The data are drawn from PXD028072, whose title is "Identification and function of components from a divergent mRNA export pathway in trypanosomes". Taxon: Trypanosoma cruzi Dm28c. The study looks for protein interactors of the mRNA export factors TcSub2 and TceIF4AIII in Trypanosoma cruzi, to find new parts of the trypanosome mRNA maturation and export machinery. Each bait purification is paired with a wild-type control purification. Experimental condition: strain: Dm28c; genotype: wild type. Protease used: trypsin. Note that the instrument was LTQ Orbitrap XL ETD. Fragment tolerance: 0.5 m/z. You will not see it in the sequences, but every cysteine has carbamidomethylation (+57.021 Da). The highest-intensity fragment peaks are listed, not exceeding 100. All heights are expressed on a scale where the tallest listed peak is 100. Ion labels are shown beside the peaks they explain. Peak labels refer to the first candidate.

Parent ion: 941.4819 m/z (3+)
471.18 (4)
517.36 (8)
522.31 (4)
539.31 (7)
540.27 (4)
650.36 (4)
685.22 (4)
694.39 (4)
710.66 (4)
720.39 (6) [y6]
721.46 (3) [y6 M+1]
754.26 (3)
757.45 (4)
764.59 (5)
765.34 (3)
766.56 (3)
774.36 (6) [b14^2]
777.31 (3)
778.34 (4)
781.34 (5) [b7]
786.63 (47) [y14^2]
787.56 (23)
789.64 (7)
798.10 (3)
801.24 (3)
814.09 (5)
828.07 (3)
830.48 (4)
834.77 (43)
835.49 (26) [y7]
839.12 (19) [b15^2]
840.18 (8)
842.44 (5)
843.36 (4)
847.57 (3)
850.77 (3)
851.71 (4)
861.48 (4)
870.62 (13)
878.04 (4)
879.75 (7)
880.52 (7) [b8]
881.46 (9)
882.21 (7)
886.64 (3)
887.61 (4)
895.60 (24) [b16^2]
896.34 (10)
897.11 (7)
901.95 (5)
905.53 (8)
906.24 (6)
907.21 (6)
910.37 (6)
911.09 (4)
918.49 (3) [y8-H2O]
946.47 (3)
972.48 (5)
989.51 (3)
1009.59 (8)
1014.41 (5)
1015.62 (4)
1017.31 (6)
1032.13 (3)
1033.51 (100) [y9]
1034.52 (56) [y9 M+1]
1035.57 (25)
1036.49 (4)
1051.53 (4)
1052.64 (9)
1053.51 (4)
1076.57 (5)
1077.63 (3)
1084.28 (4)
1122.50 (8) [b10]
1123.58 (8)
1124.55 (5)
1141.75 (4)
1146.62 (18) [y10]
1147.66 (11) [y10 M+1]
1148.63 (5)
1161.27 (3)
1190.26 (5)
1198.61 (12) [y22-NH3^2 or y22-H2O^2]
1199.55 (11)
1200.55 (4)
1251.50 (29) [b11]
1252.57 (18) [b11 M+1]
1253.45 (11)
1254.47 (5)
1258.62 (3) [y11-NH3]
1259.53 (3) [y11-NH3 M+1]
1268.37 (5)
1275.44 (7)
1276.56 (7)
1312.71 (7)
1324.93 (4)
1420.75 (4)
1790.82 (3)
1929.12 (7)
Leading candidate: DFFKEGGVELEPAQELPTDAFTLLR
Probability correct: 0.99
Other candidates: none found
Elemental formula: C129H196N30O41
Matched intensity: 45%
Protein match: EF-hand domain-containing family member C2 (TCDM_07645, V5DA42)
Taxon: Trypanosoma cruzi
Observed mass: 2821.424 Da